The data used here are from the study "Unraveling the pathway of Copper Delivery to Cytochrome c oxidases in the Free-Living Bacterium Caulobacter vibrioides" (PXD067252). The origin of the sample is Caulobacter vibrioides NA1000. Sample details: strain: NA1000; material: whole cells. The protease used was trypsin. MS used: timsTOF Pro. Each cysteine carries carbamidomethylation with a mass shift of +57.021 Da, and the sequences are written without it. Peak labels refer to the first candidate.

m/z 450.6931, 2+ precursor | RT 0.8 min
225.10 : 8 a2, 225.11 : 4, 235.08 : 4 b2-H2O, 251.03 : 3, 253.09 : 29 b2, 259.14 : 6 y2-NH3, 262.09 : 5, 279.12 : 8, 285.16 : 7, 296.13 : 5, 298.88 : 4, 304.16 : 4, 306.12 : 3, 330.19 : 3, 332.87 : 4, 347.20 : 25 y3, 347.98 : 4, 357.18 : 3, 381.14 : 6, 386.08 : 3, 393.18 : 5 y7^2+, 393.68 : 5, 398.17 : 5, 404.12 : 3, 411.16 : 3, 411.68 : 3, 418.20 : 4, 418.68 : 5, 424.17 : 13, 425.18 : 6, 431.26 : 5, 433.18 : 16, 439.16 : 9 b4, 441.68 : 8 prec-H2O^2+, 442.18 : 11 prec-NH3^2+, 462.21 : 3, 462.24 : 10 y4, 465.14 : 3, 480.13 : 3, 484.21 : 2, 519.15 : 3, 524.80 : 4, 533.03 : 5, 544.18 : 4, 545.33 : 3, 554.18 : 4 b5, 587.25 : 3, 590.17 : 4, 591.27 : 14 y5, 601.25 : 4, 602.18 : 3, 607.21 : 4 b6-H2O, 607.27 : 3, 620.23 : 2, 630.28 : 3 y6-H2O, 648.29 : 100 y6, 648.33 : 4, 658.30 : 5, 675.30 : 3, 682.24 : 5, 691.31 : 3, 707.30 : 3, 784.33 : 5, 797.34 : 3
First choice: DHGEDATR
ID confidence: confident, 99%
Elemental formula: C34H53N13O16; Calculated mass: 899.3733 Da; Mass error: -1.9 ppm; From protein: Zinc metalloprotease (CCNA_00921, A0A0H3C6T5); Neutral mass: 899.372 Da